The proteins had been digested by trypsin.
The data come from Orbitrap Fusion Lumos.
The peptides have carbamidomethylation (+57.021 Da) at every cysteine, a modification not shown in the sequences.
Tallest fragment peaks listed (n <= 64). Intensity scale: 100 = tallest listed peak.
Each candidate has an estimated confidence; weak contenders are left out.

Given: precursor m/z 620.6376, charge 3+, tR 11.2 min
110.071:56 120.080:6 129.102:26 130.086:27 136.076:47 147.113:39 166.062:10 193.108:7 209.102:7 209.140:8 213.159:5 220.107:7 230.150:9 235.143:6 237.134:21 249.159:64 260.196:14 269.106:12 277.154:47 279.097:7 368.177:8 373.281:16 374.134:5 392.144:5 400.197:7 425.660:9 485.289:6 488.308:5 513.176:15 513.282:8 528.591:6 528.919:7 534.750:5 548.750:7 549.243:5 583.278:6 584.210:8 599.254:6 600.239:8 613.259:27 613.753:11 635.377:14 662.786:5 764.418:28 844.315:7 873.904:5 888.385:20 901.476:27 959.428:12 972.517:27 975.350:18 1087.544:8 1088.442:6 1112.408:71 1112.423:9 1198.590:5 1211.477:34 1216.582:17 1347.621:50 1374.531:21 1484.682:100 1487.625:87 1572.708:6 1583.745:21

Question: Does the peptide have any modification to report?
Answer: No modifications to list.

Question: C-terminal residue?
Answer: Lysine, written K.

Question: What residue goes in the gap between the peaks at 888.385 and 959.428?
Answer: The spacing of 71.043 matches alanine (A), whose residue mass is 71.037.

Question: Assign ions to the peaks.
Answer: {"y1 +K": 147.113, "y2 +L": 260.196, "y3 +L": 373.281, "y4 +D": 488.308, "y5 +F": 635.377, "y6 +E": 764.418, "y7 +H": 901.476, "y8 +A": 972.517, "y9 +D": 1087.544, "y10 +E": 1216.582, "y11 +M": 1347.621, "y12 +H": 1484.682, "y13 +V": 1583.745, "y13(3+)": 528.591, "y14(2+) +Y": 873.904, "b2 +LY": 277.154, "b4 +VH": 513.282, "b7 +MED": 888.385, "b8 +A": 959.428, "b9(2+) +H": 548.750, "b12 +EFD": 1487.625, "y1-H2O": 129.102, "y1-NH3": 130.086, "a2": 249.159, "a4": 485.289, "internal AH": 209.102, "internal VH-CO": 209.140, "internal VH": 237.134, "internal HM": 269.106, "internal VHM": 368.177, "internal EFD-H2O": 374.134, "internal EFD": 392.144, "internal YVH": 400.197, "internal HMED": 513.176, "imm. H": 110.071, "imm. F": 120.080, "imm. Y": 136.076}

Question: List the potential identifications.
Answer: LYVHMEDAHEFDLLK
Estimated confidence: 99%
Other contenders: none